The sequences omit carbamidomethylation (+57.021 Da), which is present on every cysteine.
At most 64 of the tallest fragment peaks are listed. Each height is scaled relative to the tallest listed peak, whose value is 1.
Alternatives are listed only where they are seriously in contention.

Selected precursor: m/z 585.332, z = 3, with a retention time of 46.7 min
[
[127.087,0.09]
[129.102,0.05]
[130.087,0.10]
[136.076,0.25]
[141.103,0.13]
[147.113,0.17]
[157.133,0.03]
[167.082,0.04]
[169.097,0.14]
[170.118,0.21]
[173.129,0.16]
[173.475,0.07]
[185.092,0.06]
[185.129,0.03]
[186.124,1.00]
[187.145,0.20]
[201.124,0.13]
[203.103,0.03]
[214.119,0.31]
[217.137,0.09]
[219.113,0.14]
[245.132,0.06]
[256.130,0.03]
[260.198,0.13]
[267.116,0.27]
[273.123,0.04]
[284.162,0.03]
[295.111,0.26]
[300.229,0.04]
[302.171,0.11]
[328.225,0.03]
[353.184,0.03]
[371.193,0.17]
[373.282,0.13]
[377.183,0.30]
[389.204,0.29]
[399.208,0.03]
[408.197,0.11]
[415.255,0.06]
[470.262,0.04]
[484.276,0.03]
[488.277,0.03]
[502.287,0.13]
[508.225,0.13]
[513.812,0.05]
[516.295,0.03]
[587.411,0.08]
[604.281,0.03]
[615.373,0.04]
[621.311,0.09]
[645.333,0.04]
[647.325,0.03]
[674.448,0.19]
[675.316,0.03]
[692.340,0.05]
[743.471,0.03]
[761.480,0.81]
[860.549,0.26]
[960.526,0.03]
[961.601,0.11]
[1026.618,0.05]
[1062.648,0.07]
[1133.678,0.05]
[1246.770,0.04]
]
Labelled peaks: 147.113 is y1+ +K | 260.198 is y2+ +L | 373.282 is y3+ +I | 187.145 is y3++ | 587.411 is y4+ +K(+86.04) | 674.448 is y5+ +S | 761.480 is y6+ +S | 860.549 is y7+ +V | 961.601 is y8+ +T | 1062.648 is y9+ +T | 1133.678 is y10+ +A | 1246.770 is y11+ +L | 214.119 is b2+ +NV | 377.183 is b3+ +Y | 508.225 is b4+ +M | 621.311 is b5+ +L | 692.340 is b6+ +A | 129.102 is y1-H2O+ | 130.087 is y1-NH3+ | 743.471 is y6-H2O+ | 615.373 is y11-NH3++ | 604.281 is b5-NH3+ | 675.316 is b6-NH3+ | 186.124 is a2+ | 157.133 is int. LA-CO | 173.129 is int. TV-CO | 185.092 is int. TT-H2O | 185.129 is int. LA | 201.124 is int. TV | 203.103 is int. TT | 217.137 is int. ML-CO | 245.132 is int. ML | 267.116 is int. YM-CO | 284.162 is int. SK(+86.04)-H2O | 295.111 is int. YM | 300.229 is int. K(+86.04)I-CO | 302.171 is int. SK(+86.04) | 328.225 is int. K(+86.04)I | 371.193 is int. SSK(+86.04)-H2O | 389.204 is int. SSK(+86.04) | 408.197 is int. YML | 415.255 is int. SK(+86.04)I | 488.277 is int. VSSK(+86.04) | 502.287 is int. SSK(+86.04)I | 136.076 is immonium Y
Possible identities:
* NVYMLATTVSSK(+86.04)ILK (probable)
Formula: C79H136N18O24S
Calculated mass: 1752.9696 Da
Share of listed intensity explained: 84%
Cleavages seen: 13 of 14
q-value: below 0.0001
Protein match: Glucose 1,6-bisphosphate synthase (Pgm2l1, Q8CAA7)
Position in protein: 380-394
Taxon: Mus musculus
Neutral mass: 1752.974 Da
Order taken from the database: N1-V2

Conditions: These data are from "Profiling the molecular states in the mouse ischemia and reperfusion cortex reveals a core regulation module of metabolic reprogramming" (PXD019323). Organism: Mus musculus. Digested with trypsin. Acquisition details: instrument Q Exactive Plus, fragmentation HCD.